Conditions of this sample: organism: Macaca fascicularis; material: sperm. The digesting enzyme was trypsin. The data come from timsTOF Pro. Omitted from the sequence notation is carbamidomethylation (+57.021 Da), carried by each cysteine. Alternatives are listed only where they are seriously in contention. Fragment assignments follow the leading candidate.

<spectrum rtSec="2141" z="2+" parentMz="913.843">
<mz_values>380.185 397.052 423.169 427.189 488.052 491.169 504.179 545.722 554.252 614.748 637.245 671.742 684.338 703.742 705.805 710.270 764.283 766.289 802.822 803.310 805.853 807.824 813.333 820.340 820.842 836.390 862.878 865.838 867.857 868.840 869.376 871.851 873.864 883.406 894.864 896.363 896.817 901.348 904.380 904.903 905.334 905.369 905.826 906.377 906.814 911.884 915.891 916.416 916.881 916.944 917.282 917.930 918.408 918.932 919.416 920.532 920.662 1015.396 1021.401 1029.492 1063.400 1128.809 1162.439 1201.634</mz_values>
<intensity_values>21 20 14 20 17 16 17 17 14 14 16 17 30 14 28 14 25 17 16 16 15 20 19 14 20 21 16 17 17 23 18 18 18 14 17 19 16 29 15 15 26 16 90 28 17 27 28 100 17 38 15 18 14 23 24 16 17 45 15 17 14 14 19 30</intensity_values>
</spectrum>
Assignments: 901.348 y(7) | 1015.396 y(8) | 1063.400 b(8) | 504.179 y(4)-NH3 | 905.334 prec-NH3++
Best match: [-17.0265]-QMYCVFNHNEDACR
Posterior probability: 0.60
Competing matches: none
Precursor neutral mass: 1825.671 Da